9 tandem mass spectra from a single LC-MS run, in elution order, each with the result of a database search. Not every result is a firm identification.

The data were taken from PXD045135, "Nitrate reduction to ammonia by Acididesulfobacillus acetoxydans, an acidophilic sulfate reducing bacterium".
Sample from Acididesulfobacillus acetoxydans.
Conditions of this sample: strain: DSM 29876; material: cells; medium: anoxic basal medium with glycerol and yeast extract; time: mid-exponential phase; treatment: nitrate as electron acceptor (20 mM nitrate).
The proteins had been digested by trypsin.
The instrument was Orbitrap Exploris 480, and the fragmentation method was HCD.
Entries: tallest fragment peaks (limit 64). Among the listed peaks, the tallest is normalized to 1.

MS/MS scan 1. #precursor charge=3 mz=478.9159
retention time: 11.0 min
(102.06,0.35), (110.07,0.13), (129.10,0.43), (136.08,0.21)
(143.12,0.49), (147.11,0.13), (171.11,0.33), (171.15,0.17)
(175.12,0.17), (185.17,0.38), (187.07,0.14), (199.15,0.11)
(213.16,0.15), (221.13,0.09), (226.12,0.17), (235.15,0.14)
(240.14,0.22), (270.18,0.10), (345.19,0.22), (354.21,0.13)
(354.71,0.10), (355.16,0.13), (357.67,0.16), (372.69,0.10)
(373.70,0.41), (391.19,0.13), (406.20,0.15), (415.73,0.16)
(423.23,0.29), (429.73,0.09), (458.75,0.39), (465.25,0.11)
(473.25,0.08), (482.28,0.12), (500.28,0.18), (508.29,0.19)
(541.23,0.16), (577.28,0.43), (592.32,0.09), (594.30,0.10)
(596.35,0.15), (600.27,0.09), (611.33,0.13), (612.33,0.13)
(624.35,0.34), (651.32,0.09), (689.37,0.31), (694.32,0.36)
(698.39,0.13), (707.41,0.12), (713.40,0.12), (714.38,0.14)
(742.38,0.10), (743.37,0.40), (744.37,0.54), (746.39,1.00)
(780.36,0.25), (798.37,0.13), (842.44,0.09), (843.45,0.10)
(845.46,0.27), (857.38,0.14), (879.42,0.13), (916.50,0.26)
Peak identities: 175.12 [y1 +R] | 391.19 [y3 +SE] | 577.28 [y4 +W] | 357.67 [y5²⁺ +H] | 406.20 [y6²⁺ +P] | 624.35 [b5] | 429.73 [b7²⁺ +PH] | 596.35 [a5] | 102.06 [Imm-E] | 110.07 [Imm-H]
Interpretation: LRPQEPHWSER
Estimated probability: 0.90
Likely also present: EKPQEGEVVAVGPGKMEK, charge 4, m/z 478.75; its peaks: 147.11 [y1] | 592.32 [y5] | 689.37 [y6] | 746.39 [y7] | 798.37 [b7] | 845.46 [y8] | 916.50 [y9]

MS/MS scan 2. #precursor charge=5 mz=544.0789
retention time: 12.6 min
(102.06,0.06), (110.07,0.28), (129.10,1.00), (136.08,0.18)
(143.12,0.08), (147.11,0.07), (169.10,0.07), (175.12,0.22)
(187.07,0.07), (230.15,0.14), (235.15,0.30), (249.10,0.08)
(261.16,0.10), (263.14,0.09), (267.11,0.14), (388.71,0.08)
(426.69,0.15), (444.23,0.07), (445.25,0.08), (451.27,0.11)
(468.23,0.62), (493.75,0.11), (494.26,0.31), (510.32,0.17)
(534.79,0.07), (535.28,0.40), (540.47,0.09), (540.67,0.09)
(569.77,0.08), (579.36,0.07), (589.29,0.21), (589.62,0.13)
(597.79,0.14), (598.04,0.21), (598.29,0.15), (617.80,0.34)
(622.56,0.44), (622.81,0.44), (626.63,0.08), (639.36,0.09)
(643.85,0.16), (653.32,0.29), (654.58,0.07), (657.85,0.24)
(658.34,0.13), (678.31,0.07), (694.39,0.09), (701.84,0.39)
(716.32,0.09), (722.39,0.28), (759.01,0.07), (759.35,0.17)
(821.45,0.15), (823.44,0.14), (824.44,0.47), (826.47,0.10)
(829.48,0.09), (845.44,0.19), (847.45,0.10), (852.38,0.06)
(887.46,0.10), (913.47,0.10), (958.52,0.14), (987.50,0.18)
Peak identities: 175.12 [y1 +R] | 510.32 [y4 +HVV] | 639.36 [y5 +E] | 388.71 [y6²⁺ +H] | 617.80 [y10²⁺] | 653.32 [y11²⁺ +A] | 701.84 [y12²⁺ +P] | 468.23 [y12³⁺] | 589.29 [y15³⁺ +PEH] | 716.32 [y18³⁺ +DHE] | 759.01 [y19³⁺ +K] | 230.15 [b2 +TK] | 657.85 [b11²⁺] | 887.46 [y7-H2O] | 444.23 [y7-H2O²⁺] | 540.47 [prec-H2O⁵⁺] | 540.67 [prec-NH3⁵⁺] | 102.06 [Imm-E] | 110.07 [Imm-H] | 759.35 [y19³⁺ 13C]
Interpretation: TKVLKDHEPEHPAAEEEHEHVVR
Estimated probability: 0.99

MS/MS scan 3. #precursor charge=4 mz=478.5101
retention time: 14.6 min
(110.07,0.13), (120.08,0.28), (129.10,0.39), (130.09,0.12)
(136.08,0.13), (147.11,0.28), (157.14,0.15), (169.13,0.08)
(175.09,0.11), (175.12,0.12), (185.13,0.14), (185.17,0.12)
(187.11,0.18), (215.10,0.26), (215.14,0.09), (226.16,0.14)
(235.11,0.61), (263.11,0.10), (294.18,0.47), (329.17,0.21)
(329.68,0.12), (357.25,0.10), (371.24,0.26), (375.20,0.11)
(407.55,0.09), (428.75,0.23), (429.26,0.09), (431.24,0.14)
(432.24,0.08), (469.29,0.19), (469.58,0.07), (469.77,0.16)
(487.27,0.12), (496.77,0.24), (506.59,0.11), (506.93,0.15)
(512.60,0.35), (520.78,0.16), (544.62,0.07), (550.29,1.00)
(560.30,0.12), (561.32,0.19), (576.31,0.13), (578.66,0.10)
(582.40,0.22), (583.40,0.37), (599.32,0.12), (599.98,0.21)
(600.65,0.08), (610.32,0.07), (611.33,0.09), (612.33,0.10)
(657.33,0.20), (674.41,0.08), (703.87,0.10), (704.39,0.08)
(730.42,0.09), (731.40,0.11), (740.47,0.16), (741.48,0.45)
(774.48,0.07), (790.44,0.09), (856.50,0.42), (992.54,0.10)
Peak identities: 175.12 [y1 +R] | 375.20 [y3 +AE] | 731.40 [y6 +NNK] | 487.27 [y8²⁺ +LE] | 612.33 [y10²⁺ +HI] | 790.44 [y13²⁺ +EVK] | 576.31 [y14³⁺ +M(ox)] | 599.98 [y15³⁺ +A] | 185.13 [b2 +LA] | 432.24 [b11³⁺] | 157.14 [a2] | 110.07 [Imm-H]
Interpretation: LAM(ox)EVKHILENNKAER
Estimated probability: 0.90

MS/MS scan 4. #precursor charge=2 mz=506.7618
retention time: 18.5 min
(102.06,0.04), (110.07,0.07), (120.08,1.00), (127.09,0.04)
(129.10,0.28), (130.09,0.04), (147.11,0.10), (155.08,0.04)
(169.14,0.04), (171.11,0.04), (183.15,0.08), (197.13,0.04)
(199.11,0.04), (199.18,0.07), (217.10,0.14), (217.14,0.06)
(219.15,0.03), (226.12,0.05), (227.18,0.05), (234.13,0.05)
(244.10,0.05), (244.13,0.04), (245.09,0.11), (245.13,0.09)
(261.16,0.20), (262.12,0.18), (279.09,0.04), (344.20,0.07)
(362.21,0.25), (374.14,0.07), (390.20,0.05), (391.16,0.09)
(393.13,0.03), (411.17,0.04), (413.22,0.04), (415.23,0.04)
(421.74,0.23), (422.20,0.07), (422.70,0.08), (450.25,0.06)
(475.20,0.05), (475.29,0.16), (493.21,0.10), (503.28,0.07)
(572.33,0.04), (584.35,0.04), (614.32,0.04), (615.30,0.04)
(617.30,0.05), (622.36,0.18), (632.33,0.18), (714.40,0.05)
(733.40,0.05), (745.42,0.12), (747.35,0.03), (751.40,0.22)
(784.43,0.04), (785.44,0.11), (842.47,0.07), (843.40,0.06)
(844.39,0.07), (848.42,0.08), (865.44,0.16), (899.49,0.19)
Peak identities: 147.11 [y1 +K] | 261.16 [y2 +N] | 362.21 [y3 +T] | 475.29 [y4 +I] | 622.36 [y5 +F] | 751.40 [y6 +E] | 865.44 [y7 +N] | 262.12 [b2 +FN] | 391.16 [b3 +E] | 129.10 [y1-H2O] | 130.09 [y1-NH3] | 244.13 [y2-NH3] | 344.20 [y3-H2O] | 733.40 [y6-H2O] | 848.42 [y7-NH3] | 245.09 [b2-NH3] | 374.14 [b3-NH3] | 234.13 [a2] | 244.10 [int(NE)] | 102.06 [Imm-E] | 120.08 [Imm-F]
Interpretation: FNEFITNK
Estimated probability: 0.99
Likely also present: IGPIEIENK, charge 2, m/z 506.79; its peaks: 171.11 [b2] | 390.20 [y3] | 503.28 [y4] | 632.33 [y5] | 899.49 [y8]

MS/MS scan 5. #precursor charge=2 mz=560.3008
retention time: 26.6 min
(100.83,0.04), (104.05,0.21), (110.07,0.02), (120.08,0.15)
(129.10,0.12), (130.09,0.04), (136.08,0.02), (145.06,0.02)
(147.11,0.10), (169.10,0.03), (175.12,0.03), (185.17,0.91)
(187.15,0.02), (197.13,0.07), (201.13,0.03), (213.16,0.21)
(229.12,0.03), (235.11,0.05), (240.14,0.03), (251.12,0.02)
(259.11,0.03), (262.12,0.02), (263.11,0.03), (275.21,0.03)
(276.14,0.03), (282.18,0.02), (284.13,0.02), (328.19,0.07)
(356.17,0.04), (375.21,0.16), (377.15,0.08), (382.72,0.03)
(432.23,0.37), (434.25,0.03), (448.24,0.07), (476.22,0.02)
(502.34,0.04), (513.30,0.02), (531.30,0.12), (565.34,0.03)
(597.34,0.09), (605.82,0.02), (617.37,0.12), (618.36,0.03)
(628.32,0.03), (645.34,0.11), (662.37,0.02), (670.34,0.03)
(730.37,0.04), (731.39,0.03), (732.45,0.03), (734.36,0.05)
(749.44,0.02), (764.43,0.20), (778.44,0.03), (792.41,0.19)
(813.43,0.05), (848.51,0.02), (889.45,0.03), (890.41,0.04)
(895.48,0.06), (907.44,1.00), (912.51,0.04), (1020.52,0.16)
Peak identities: 147.11 [y1 +K] | 375.21 [y3 +PM] | 432.23 [y4 +G] | 531.30 [y5 +V] | 645.34 [y6 +N] | 792.41 [y7 +F] | 907.44 [y8 +D] | 1020.52 [y9 +I] | 213.16 [b2 +VI] | 328.19 [b3 +D] | 129.10 [y1-H2O] | 130.09 [y1-NH3] | 628.32 [y6-NH3] | 890.41 [y8-NH3] | 185.17 [a2] | 201.13 [int(ID-CO)] | 229.12 [int(ID)] | 235.11 [int(DF-CO)] | 262.12 [int(FN)] | 263.11 [int(DF)] | 377.15 [int(DFN)] | 476.22 [int(DFNV)] | 104.05 [Imm-M] | 120.08 [Imm-F]
Interpretation: VIDFNVGPMK
Estimated probability: 0.99

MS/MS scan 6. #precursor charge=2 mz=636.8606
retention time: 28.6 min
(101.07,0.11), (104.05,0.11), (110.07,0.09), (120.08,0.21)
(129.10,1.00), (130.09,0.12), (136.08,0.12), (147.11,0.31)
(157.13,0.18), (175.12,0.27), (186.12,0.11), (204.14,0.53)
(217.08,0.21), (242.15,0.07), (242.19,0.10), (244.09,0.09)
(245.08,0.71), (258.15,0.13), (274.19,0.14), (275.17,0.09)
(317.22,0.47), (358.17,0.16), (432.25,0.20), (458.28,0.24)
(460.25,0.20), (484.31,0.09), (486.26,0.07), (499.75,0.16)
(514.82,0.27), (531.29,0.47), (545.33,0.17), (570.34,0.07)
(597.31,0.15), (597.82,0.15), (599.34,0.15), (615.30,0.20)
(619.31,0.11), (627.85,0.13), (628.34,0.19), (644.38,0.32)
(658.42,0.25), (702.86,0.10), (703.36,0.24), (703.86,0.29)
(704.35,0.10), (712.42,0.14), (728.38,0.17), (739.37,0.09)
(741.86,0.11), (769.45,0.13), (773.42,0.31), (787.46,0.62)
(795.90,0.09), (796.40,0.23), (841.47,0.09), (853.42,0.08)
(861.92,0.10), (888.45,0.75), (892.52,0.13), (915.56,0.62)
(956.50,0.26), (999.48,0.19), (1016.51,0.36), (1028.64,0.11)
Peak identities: 147.11 [y1 +K] | 204.14 [y2 +G] | 317.22 [y3 +L] | 432.25 [y4 +D] | 545.33 [y5 +I] | 658.42 [y6 +I] | 787.46 [y7 +E] | 915.56 [y8 +K] | 458.28 [y8²⁺] | 1028.64 [y9 +I] | 514.82 [y9²⁺] | 245.08 [b2 +DE] | 358.17 [b3 +I] | 486.26 [b4 +K] | 615.30 [b5 +E] | 728.38 [b6 +I] | 841.47 [b7 +I] | 956.50 [b8 +D] | 129.10 [y1-H2O] | 130.09 [y1-NH3] | 186.12 [y2-H2O] | 769.45 [y7-H2O] | 570.34 [y10-H2O²⁺] | 217.08 [a2] | 627.85 [prec-H2O²⁺] | 628.34 [prec-NH3²⁺] | 242.19 [int(IK)] | 258.15 [int(KE)] | 484.31 [int(IKEI)]
Interpretation: DEIKEIIDLGK
Estimated probability: 0.99

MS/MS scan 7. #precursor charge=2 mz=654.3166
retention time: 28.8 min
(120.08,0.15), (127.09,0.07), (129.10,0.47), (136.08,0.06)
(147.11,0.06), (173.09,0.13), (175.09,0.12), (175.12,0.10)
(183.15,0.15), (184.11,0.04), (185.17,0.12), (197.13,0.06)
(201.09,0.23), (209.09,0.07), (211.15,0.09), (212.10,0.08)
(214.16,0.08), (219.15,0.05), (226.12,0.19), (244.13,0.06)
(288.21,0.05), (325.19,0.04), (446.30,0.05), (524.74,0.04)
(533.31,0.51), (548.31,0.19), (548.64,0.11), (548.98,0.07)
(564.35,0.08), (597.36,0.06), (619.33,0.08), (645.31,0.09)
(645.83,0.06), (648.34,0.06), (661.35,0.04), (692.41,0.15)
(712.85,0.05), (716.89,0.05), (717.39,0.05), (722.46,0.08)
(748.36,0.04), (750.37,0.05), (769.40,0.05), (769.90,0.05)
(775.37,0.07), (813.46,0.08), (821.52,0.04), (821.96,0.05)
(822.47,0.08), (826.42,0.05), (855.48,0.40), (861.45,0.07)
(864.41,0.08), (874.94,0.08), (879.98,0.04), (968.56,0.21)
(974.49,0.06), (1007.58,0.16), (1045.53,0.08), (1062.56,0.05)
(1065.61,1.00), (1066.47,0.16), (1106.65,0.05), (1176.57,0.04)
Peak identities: 175.12 [y1 +R] | 619.33 [y5] | 1066.47 [y8 +WNM(ox)] | 748.36 [y6-H2O] | 524.74 [y8-H2O²⁺] | 214.16 [a2] | 645.31 [prec-H2O²⁺]
Interpretation: QLWNM(ox)MELAR
Estimated probability: 0.75
Lower-ranked matches: QLW(ox)NMMELAR (0.10)
These differ only in where the modification sits.
Likely also present: DKPLYQYLIR, charge 2, m/z 654.87; its peaks: 244.13 [b2] | 564.35 [y4] | 855.48 [y6] | 968.56 [y7] | 1065.61 [y8]

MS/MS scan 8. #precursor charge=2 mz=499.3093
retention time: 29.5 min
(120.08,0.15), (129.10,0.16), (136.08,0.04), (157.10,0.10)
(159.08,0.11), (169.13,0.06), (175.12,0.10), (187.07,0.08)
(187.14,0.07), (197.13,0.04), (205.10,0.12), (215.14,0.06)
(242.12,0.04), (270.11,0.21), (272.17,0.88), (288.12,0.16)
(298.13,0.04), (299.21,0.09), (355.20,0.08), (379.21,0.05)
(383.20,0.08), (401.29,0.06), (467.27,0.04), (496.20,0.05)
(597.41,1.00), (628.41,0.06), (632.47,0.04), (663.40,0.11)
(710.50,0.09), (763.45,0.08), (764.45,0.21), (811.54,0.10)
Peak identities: 175.12 [y1 +R] | 401.29 [y3 +LL] | 597.41 [y5 +PV] | 299.21 [y5²⁺] | 710.50 [y6 +L] | 187.07 [b2 +DA] | 288.12 [b3 +T] | 270.11 [b3-H2O] | 383.20 [b4-H2O] | 159.08 [a2] | 169.13 [int(PV-CO)] | 187.14 [int(TL-CO)] | 197.13 [int(PV)] | 215.14 [int(TL)]
Interpretation: DATLPVLLR
Estimated probability: 0.99

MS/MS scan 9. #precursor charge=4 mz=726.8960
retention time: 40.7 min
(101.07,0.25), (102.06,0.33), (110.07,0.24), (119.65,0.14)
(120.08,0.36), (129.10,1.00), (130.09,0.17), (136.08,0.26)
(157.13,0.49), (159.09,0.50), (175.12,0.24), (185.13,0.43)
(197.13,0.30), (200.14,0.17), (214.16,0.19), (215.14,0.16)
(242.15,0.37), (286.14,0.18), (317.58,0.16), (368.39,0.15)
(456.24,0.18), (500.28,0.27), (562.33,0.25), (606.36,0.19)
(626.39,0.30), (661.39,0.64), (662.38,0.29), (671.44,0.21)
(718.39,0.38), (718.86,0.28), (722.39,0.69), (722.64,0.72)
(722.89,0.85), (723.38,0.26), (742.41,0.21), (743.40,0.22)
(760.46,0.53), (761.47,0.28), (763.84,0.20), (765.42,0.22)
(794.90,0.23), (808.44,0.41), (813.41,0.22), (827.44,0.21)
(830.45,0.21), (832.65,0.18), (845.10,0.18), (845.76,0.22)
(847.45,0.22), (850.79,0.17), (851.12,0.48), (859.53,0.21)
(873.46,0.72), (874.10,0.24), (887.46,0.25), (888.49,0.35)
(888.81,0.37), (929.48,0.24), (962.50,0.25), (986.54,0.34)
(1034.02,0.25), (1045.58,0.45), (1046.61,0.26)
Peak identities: 175.12 [y1 +R] | 500.28 [y4 +PVE] | 742.41 [y6 +EI] | 873.46 [y7 +M] | 986.54 [y8 +I] | 827.44 [y14²⁺] | 850.79 [y22³⁺] | 888.49 [y23³⁺ +L] | 242.15 [b2 +QL] | 765.42 [b7-NH3] | 794.90 [b14-H2O²⁺] | 887.46 [b16-NH3²⁺] | 101.07 [a1] | 214.16 [a2] | 722.39 [prec-H2O⁴⁺] | 722.64 [prec-NH3⁴⁺] | 102.06 [Imm-E] | 722.89 [prec-NH3⁴⁺ 13C] | 851.12 [y22³⁺ 13C]
Interpretation: QLLQELGREPSPEEIAKIMEIPVER
Estimated probability: 0.90